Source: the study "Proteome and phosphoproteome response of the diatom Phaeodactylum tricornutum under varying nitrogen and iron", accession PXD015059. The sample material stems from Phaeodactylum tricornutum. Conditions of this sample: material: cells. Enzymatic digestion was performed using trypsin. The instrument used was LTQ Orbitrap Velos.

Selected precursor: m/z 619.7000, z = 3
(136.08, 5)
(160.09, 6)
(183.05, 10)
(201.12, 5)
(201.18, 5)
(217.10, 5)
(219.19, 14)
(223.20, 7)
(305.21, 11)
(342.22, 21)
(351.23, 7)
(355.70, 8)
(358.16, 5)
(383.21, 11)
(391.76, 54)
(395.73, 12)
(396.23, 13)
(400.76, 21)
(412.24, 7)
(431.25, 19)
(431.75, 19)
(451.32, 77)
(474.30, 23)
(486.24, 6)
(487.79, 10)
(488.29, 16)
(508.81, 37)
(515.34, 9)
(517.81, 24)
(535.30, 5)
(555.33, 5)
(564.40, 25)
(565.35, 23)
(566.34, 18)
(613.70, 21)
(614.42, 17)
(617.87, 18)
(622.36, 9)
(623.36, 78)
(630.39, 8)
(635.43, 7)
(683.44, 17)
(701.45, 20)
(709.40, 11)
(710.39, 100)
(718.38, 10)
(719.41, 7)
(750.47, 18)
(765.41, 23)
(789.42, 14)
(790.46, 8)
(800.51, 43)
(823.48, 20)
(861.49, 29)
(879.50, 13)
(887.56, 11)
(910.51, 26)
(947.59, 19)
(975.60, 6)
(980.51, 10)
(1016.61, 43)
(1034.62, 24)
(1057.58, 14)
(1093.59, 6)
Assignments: 201.12 internal SL | 355.70 y(4)^2 | 412.24 y(5)^2 | 451.32 y(1) | 515.34 b(2) | 566.34 y(2) | 613.70 precursor-18^3 | 614.42 b(3) | 623.36 y(3) | 683.44 b(4)-18 | 701.45 b(4) | 710.39 y(4) | 719.41 y(11)-18^2 | 800.51 b(5) | 823.48 y(5) | 910.51 y(6) | 947.59 b(6) | 1016.61 b(7)-18 | 1034.62 b(7) | 1057.58 y(7)
Best candidate: [iTRAQ8plex]-PLVSVFSLSGDK[iTRAQ8plex]
Estimated confidence: 99%
Lower-ranked matches: none
Molecular formula: C71[13C]14H141N19[15N]2O24 | Calculated monoisotopic mass: 1856.0869 Da | Precursor error: -4.7 ppm | Intensity explained: 48% | Cleavages seen: 10 of 11 | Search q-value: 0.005 | Stretches of unproven order: P1-L2